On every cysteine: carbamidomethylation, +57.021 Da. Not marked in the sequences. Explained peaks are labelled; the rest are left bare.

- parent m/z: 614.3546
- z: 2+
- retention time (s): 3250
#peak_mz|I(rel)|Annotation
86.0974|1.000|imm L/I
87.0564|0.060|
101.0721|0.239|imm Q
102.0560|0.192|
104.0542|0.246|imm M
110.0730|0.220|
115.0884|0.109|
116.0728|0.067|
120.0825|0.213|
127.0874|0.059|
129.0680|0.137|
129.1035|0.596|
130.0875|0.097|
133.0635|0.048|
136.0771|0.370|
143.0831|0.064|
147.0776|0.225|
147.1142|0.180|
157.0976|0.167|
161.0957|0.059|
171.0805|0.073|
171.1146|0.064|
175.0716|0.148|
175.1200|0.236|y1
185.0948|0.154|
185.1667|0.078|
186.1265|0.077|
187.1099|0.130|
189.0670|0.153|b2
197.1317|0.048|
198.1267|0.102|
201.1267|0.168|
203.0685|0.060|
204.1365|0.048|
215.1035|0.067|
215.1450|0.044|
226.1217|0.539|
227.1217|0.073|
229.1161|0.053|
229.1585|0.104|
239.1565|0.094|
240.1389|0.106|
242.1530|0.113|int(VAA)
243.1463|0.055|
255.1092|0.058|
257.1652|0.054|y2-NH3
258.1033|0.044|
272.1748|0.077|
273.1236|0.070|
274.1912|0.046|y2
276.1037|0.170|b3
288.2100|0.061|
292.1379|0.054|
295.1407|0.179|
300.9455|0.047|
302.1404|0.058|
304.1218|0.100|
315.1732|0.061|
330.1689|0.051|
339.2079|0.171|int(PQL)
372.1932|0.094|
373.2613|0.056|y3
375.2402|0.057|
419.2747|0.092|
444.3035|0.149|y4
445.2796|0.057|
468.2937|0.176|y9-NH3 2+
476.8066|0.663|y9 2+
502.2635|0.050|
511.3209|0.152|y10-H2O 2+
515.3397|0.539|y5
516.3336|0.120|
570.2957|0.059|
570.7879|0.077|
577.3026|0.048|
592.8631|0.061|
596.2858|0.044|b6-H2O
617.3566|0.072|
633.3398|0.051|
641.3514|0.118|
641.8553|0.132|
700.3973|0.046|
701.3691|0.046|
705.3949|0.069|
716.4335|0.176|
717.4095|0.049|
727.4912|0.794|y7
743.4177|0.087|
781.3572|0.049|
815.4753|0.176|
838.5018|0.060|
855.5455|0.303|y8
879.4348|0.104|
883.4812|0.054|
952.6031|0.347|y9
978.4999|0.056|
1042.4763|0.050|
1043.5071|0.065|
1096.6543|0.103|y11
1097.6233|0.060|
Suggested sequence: MGSPQLVAAVVR
Conf.: almost certain, 99%
Modified residues: none; Elemental formula: C53H94N16O15S; Precursor mass error: +11.5 ppm; Bond coverage: 10 of 11; Observed mass: 1226.695 Da; Peptide ends: one end was not made by the enzyme; Order not fixed by the main ion series: L6-V7

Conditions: Material from Homo sapiens was analysed. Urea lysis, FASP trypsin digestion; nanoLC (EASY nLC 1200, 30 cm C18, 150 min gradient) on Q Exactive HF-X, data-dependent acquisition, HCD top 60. Experimental condition: strain: HK-2; material: cells. The proteins had been digested by trypsin. The spectra were recorded with HCD fragmentation.